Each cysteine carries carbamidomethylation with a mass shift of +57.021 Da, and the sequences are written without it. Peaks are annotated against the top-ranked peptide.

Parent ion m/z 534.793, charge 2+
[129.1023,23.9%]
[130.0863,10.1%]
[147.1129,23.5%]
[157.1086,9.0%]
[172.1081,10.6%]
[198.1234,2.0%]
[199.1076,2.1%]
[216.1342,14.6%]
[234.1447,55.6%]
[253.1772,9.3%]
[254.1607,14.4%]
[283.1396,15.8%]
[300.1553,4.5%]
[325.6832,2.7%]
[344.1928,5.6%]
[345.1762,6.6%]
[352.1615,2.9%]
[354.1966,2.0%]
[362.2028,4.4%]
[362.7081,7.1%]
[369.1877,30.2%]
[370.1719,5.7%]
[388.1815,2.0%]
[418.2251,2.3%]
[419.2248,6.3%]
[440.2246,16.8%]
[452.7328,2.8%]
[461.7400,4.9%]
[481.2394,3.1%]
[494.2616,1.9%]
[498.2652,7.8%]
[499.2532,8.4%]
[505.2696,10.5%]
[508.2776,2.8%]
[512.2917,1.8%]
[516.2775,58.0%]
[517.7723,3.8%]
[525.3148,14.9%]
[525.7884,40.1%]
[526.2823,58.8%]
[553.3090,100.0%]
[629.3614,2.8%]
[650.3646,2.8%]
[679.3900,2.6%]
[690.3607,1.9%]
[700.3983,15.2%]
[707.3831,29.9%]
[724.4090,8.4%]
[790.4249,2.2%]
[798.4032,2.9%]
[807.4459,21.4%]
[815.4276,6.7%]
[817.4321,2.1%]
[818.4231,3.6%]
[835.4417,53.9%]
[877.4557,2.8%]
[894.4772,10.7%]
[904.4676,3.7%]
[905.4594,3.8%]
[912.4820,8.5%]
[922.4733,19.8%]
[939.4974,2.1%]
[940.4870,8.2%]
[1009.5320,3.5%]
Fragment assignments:
147.1129	y1
234.1447	y2
362.2028	y3
419.2248	y4
516.2775	y5
629.3614	y6
700.3983	y7
815.4276	y8
912.4820	y9
254.1607	b2
369.1877	b3
440.2246	b4
553.3090	b5
650.3646	b6
325.6832	b6(2+)
707.3831	b7
354.1966	b7(2+)
835.4417	b8
418.2251	b8(2+)
922.4733	b9
461.7400	b9(2+)
129.1023	y1-H2O
130.0863	y1-NH3
216.1342	y2-H2O
344.1928	y3-H2O
345.1762	y3-NH3
498.2652	y5-H2O
499.2532	y5-NH3
798.4032	y8-NH3
352.1615	b3-NH3
690.3607	b7-NH3
817.4321	b8-H2O
818.4231	b8-NH3
904.4676	b9-H2O
452.7328	b9-H2O(2+)
525.3148	a5
679.3900	a7
807.4459	a8
894.4772	a9
525.7884	parent-H2O(2+)
526.2823	parent-NH3(2+)
283.1396	int PGQ
300.1553	int DAL
370.1719	int PGQS
494.2616	int PDALP
Putative peptide: RPDALPGQSK (prob. 0.99)
Mods: none
Molecular formula: C45H77N15O15
Calculated mass: 1067.5724 Da

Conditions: Sample conditions: run type: standard. The method of fragmentation was HCD. Origin: chemical peptide synthesis.